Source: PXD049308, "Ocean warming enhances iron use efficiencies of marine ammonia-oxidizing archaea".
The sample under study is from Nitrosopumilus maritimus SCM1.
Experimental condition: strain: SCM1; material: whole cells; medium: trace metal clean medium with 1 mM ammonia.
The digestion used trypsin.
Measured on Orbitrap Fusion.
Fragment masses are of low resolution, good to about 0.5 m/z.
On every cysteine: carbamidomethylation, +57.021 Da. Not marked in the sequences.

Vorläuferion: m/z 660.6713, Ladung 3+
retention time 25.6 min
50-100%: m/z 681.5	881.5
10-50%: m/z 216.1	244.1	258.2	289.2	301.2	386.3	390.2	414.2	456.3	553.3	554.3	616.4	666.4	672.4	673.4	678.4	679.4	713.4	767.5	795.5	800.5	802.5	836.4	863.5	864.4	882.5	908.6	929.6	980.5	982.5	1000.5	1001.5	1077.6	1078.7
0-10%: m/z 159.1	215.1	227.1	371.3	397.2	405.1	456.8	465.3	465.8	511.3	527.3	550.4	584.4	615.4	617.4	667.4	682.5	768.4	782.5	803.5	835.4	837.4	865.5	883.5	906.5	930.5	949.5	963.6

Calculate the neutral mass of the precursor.
It comes to 1978.992 Da, via (m/z − 1.00728) × 3.

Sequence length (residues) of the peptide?
A total of 18 residues.

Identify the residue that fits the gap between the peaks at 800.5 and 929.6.
Observed difference: 129.1. Matching residue: glutamate (E). Residue mass: 129.0.

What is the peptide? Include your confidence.
SASKPEISEAVNTLYNEK (confidence 99%)

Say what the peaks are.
[(159.1, "b2"), (258.2, "y2-H2O"), (301.2, "b6^2"), (390.2, "y3"), (456.3, "b9-H2O^2"), (465.3, "b9^2"), (550.4, "b11^2"), (553.3, "y4"), (554.3, "y4 iso1"), (666.4, "y5"), (667.4, "y5 iso1"), (713.4, "b7"), (767.5, "y6"), (768.4, "y6 iso1"), (782.5, "b8-H2O"), (800.5, "b8"), (863.5, "y7-H2O"), (864.4, "y7-NH3"), (865.5, "y7-NH3 iso1"), (881.5, "y7"), (882.5, "y7 iso1"), (908.6, "b17-H2O^2"), (929.6, "b9"), (930.5, "b9 iso1"), (963.6, "y8-NH3"), (980.5, "y8"), (982.5, "b10-H2O"), (1000.5, "b10"), (1001.5, "b10 iso1")]